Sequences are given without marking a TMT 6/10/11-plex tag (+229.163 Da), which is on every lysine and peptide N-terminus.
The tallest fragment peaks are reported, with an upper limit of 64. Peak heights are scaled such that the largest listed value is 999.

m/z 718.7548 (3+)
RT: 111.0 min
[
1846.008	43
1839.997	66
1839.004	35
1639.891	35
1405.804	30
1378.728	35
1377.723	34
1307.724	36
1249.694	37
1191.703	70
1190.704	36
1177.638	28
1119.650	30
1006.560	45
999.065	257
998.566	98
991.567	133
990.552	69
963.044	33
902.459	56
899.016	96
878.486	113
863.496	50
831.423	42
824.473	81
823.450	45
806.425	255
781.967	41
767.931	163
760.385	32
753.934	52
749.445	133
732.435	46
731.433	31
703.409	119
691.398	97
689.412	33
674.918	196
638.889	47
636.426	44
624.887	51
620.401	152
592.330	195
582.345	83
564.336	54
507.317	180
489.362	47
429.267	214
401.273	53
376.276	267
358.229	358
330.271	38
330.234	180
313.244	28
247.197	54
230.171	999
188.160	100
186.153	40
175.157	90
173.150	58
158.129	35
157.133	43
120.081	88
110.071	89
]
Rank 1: QAYVDKLEELMK
Posterior probability: 0.99
Lower-ranked matches: -
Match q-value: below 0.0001
Organism: Homo sapiens
Precursor neutral mass: 2153.243 Da
Assigned peaks: 376.276 (y1), 507.317 (y2), 620.401 (y3), 749.445 (y4), 878.486 (y5), 991.567 (y6), 674.918 (y7 2+), 732.435 (y8 2+), 781.967 (y9 2+), 863.496 (y10 2+), 899.016 (y11 2+), 358.229 (b1), 429.267 (b2), 592.330 (b3), 691.398 (b4), 806.425 (b5), 582.345 (b6 2+), 638.889 (b7 2+), 1405.804 (b8), 703.409 (b8 2+), 767.931 (b9 2+), 824.473 (b10 2+), 731.433 (y4-H2O), 330.234 (a1), 401.273 (a2), 564.336 (a3), 230.171 (cleaved tag)

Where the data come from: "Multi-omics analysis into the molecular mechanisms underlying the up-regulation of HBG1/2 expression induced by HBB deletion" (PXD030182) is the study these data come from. Species sampled: Homo sapiens. FASP trypsin digestion, 6-plex TMT labelling, HPLC peptide fractionation, TiO2 phosphopeptide enrichment; nano-LC (EASY-nLC 1000) C18 gradient with formic acid/acetonitrile, Orbitrap Exploris 480, DDA top-15 HCD. Conditions of this sample: strain: HUDEP2; material: cells; mixed conditions: wild type and HBB knockout. The digesting enzyme was trypsin. Which fragmentation method? HCD.